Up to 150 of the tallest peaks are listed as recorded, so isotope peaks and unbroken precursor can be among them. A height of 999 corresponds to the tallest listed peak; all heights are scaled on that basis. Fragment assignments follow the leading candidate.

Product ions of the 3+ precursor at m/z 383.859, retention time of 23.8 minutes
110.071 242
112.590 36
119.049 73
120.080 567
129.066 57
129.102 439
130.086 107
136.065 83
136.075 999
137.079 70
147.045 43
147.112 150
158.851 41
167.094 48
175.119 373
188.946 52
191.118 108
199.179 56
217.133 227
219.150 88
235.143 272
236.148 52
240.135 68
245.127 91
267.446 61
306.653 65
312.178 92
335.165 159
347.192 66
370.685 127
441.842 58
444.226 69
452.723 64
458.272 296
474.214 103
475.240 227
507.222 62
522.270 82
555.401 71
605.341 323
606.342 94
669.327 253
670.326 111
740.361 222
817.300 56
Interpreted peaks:
immonium H	110.071
immonium F	120.080
int. AG	129.066
immonium Y	136.075
immonium Y 13C	137.079
y1	175.119
a2	235.143
a2 13C	236.148
b2-18	245.127
y4^2+	306.653
y2	312.178
y5^2+	335.165
y6^2+	370.685
y7^2+	444.226
y3	475.240
y5	669.327
y5 13C	670.326
y6	740.361
Candidate: YVFAGHYHR - firm, 99%
Modified residues: none | Intensity explained: 58% | Bonds covered: 7 of 8 | Neutral mass: 1148.555 Da

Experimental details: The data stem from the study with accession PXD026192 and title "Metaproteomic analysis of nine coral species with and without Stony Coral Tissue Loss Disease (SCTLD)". The sample: organism: Dichocoenia stokesii; material: coral nubbin (tissue with skeleton). Proteolysis: trypsin. The experiment used Orbitrap Fusion Lumos as its mass spectrometer.